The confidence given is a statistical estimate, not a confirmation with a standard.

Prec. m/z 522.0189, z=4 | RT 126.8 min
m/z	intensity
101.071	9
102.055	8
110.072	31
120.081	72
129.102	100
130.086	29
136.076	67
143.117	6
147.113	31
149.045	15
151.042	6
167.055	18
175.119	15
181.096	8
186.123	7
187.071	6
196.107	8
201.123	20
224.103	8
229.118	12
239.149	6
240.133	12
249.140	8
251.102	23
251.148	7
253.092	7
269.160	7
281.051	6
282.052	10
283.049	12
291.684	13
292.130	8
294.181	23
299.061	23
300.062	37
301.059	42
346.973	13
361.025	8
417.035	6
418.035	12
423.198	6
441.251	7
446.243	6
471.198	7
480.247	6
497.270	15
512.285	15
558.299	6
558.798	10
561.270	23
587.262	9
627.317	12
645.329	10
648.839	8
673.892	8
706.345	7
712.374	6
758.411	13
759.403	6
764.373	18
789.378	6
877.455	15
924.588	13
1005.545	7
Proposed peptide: M[+15.9949]GKIDIDYQKLHDAFFK 99%
Mods: oxidation on M1
Molecular formula: C96H145N23O27S
Calculated mass: 2084.0401 Da
Error: +3.1 ppm
From protein: Splicing factor 3B subunit 2 (SF3B2, Q13435)
Protein positions: 561-577
Taxon: Homo sapiens
Fragment matches: 101.071 [imm Q] | 110.072 [imm H] | 120.081 [imm F] | 129.102 [y1-18] | 130.086 [y1-17] | 136.076 [imm Y] | 147.113 [y1] | 269.160 [b3-64] | 294.181 [y2] | 441.251 [y3] | 446.243 [b4] | 471.198 [int(HDAF)] | 497.270 [b5-64] | 512.285 [y4] | 558.299 [y9-18^2] | 558.798 [y9-17^2] | 561.270 [b5] | 627.317 [y5] | 648.839 [y10^2] | 706.345 [y11^2] | 764.373 [y6] | 789.378 [b7] | 877.455 [y7] | 1005.545 [y8]

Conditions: The origin of the sample is Homo sapiens. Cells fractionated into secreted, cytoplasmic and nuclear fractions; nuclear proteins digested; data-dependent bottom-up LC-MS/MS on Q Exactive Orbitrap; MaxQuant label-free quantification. Experimental condition: material: primary fibroblasts; treatment: untreated control; extract: nuclear protein fraction; method: LC-MS/MS Q Exactive, data-dependent, label-free. The protein sample was treated with trypsin for digestion. The technique used to fragment the peptides was HCD.